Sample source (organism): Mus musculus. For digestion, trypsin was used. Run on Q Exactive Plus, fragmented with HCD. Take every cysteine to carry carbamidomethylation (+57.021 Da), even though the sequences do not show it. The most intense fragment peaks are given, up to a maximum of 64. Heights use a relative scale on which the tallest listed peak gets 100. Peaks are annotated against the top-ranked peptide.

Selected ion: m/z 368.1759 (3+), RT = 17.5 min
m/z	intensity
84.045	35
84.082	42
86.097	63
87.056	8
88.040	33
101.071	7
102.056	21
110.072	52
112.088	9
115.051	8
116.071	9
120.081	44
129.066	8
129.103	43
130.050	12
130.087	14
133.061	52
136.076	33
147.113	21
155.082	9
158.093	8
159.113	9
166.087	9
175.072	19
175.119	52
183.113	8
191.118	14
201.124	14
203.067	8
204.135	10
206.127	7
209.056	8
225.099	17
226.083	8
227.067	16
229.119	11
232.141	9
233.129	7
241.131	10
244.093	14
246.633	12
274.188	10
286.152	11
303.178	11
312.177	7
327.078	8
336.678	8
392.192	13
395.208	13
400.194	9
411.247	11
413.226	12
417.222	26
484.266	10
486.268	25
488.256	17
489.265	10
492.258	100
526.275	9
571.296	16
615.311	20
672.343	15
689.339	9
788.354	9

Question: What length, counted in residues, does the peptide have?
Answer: The peptide is 10 residues long.

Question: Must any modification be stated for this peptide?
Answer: Modifications to report: none.

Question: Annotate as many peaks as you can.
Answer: 84.045 = imm. E-H2O, 88.040 = a1, 102.056 = imm. E, 110.072 = imm. H, 112.088 = imm. R-NH3, 158.093 = y1-NH3, 175.072 = a2, 175.119 = y1, 203.067 = b2, 286.152 = y5^2, 312.177 = y2, 336.678 = y6^2, 392.192 = y7-H2O^2, 413.226 = y3, 484.266 = y4, 571.296 = y5, 672.343 = y6

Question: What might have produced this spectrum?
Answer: DSVETSATHR
Confidence: 99%

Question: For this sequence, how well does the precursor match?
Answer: theoretical_mz=368.1756; error=+0.7 ppm.